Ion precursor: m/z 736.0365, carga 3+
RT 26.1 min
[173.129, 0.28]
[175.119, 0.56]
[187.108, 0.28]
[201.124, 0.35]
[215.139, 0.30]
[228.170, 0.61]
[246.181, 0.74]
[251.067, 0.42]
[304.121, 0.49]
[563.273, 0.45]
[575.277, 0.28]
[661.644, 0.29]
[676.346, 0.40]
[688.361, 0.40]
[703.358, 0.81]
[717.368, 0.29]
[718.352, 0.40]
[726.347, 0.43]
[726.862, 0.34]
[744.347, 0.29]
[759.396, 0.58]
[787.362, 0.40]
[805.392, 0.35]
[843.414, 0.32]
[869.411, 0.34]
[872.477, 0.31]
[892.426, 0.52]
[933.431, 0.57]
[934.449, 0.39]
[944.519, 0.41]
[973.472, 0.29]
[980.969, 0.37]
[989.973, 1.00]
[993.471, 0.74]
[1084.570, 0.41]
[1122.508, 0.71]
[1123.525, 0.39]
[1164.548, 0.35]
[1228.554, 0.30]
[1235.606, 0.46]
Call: VKIEDEEKLETSELSDDVK, probability 0.99
PTMs: none; Elemental formula: C93H156N22O39; Precursor mass error: -1.1 ppm; Matched intensity: 47%; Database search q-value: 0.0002; Precursor neutral mass: 2205.088 Da
Peak identities:
mz,ion
173.13,LS-CO internal
201.12,LS internal
228.17,b2
246.18,y2
563.27,y5
676.35,y6
805.39,y7
843.41,b7
892.43,y8
933.43,y16²⁺
980.97,b17²⁺
989.97,y17²⁺
993.47,y9
1084.57,b9
1122.51,y10
1235.61,y11

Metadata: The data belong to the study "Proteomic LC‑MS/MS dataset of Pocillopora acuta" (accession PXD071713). Sample species: Pocillopora acuta. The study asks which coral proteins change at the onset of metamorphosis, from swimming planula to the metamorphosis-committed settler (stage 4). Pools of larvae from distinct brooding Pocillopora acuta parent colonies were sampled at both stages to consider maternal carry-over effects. Experimental condition: material: whole larvae (pool of 10); time: stage 4 settler. The protease used was trypsin. Setup: Q Exactive HF, HCD.